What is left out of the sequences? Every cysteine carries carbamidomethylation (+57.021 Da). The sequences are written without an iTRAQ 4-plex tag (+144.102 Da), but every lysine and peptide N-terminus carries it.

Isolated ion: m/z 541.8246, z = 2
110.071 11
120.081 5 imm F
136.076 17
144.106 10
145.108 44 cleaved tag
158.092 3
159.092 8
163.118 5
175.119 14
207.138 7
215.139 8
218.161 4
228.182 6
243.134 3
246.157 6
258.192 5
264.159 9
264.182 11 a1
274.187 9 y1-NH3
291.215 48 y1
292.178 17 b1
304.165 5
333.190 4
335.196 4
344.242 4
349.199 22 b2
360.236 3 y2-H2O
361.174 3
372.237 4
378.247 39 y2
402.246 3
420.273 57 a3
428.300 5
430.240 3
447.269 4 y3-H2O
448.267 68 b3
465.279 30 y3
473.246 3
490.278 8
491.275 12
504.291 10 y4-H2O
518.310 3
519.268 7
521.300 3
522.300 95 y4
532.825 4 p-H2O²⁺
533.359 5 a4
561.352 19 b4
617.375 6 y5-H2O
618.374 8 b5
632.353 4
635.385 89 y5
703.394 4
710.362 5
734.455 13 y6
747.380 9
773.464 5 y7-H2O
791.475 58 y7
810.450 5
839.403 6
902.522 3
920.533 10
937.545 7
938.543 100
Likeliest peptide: FGVLGSSK
Estimated confidence: 99%
Also possible: none
Modified residues: only the fixed ones | Mass error: -2.7 ppm | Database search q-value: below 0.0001 | Species: Mus musculus | Precursor neutral mass: 1081.635 Da | Order not fixed by the main ion series: none

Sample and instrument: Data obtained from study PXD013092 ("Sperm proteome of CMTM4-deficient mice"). organism=Mus musculus. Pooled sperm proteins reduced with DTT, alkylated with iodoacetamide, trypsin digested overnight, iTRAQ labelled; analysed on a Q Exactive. Sample conditions: material: sperm; itraq mix: Cmtm4 knockout and wild type. The peptides come from proteins digested with trypsin. These spectra were measured on Q Exactive.